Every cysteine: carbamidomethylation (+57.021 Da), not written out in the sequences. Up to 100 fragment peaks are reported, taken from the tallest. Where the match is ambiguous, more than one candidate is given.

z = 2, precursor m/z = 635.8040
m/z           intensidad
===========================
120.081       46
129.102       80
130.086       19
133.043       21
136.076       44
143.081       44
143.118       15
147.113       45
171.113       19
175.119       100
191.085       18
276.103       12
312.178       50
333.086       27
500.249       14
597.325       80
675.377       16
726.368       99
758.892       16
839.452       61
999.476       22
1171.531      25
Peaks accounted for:
* 129.102 = a2
* 133.043 = Imm-C(cam)
* 175.119 = y1
* 312.178 = y2
* 333.086 = GDC internal
* 500.249 = y7^2+
* 597.325 = y4
* 726.368 = y5
* 839.452 = y6
* 999.476 = y7
* 1171.531 = y9
Peptide candidates:
1. VGDCLEWVHR (prob. 99%)
PTMs: only the fixed ones | Formula: C55H83N17O16S | Monoisotopic mass: 1269.5924 Da | Precursor error: +0.8 ppm | Share of listed intensity explained: 66% | Bonds covered: 7 of 9 | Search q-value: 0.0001 | Protein match: Delta(24)-sterol reductase (SSR2, A0A0C6G3Q8) | Residues: 407-416 | Neutral mass: 1269.593 Da

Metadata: Sample organism: Solanum lycopersicum. Proteomes of tomato Micro-Tom wild type and gh3 mutant stamens are compared. Stamens from 10 mm buds were sampled under normal conditions and after 5 days of heat stress. The design tests genotype and heat effects. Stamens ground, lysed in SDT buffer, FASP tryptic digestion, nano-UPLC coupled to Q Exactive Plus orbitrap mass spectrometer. Experimental condition: strain: Micro-Tom; material: stamens from 10 mm floral buds. The sample was digested using trypsin.